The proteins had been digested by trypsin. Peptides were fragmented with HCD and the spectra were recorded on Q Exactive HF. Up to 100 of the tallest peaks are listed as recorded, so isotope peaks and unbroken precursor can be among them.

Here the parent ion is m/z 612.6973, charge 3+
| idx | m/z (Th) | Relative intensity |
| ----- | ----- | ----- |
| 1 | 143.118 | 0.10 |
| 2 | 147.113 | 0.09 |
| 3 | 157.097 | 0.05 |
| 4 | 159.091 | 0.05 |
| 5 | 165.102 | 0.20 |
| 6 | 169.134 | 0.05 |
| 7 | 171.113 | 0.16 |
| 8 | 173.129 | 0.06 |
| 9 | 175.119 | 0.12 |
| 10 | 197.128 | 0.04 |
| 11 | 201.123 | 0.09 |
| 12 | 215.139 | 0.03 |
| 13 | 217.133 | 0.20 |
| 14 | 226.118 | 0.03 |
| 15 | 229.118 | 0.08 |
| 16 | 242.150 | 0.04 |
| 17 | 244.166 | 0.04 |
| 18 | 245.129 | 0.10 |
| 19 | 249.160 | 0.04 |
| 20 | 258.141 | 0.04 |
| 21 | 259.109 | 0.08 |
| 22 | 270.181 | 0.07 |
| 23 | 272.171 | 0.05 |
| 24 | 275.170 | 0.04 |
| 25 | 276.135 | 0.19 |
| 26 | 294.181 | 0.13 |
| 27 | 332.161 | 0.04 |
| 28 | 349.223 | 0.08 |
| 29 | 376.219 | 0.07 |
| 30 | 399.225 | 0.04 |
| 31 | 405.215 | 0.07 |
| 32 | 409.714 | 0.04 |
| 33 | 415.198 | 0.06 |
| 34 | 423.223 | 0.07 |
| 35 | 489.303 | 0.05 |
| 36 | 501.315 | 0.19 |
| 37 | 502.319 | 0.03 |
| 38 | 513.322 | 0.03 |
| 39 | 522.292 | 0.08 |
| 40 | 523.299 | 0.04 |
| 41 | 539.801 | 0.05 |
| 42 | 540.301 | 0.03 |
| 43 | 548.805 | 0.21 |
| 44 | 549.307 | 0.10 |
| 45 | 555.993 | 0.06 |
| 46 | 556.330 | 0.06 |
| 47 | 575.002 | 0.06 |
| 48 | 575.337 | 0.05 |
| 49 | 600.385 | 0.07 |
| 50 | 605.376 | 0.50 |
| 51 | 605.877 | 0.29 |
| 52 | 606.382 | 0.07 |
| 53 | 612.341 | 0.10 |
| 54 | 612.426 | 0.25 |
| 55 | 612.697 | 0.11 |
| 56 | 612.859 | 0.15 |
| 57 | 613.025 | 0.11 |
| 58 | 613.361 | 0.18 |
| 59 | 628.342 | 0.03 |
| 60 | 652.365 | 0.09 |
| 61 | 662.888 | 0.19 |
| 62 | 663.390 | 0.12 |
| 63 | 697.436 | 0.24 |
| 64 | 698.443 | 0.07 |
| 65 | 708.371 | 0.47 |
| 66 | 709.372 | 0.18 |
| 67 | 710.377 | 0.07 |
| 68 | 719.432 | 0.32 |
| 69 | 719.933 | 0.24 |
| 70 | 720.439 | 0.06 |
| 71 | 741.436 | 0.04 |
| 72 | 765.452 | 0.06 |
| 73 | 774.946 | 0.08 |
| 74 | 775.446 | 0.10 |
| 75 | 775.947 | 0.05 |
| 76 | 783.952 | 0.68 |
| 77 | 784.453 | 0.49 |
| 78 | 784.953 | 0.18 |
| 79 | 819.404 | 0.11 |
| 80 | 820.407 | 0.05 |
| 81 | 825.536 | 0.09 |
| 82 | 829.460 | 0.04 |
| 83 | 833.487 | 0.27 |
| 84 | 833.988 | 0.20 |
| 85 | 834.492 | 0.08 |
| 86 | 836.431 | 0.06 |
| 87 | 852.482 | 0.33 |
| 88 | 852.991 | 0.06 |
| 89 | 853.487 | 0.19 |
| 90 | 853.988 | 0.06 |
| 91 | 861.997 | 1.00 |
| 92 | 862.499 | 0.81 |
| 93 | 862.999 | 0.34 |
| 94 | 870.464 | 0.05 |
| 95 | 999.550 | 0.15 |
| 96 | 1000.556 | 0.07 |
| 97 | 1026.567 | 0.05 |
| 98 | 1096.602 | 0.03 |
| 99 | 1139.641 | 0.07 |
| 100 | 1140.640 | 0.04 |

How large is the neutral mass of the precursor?
1835.070 Da. Working: subtract the proton mass 1.00728 from the m/z, then multiply by 3.

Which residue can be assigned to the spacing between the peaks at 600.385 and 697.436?
Here the gap is 97.051, a match for proline (P) with its residue mass of 97.053.

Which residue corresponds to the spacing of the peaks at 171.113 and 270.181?
Here the gap is 99.068, a match for valine (V) with its residue mass of 99.068.

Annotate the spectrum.
a2: 143.118
GV internal: 157.097
PV-CO internal: 169.134
b2: 171.113
y1: 175.119
PV internal: 197.128
VE-CO internal: 201.123
VE internal: 229.118
b3: 270.181
y7^2+: 349.223
b4: 399.225
y5: 501.315
y5 isotope: 502.319
y15^3+: 555.993
y15^3+ isotope: 556.330
y16^3+: 575.002
y16^3+ isotope: 575.337
y6: 600.385
y11^2+: 605.376
y11^2+ isotope: 605.877
y11^2+ 2nd isotope: 606.382
p^3+: 612.697
y12^2+: 662.888
y12^2+ isotope: 663.390
y7: 697.436
y7 isotope: 698.443
y13^2+: 719.432
y13^2+ isotope: 719.933
y13^2+ 2nd isotope: 720.439
y14-H2O^2+: 774.946
y14-NH3^2+: 775.446
y14-NH3^2+ isotope: 775.947
y14^2+: 783.952
y14^2+ isotope: 784.453
y14^2+ 2nd isotope: 784.953
y8: 825.536
y15^2+: 833.487
y15^2+ isotope: 833.988
y15^2+ 2nd isotope: 834.492
y16^2+: 861.997
y16^2+ isotope: 862.499
y16^2+ 2nd isotope: 862.999
b10: 1139.641
b10 isotope: 1140.640

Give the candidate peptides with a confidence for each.
LGVELDLRDKPVGLGVR - confident, 99%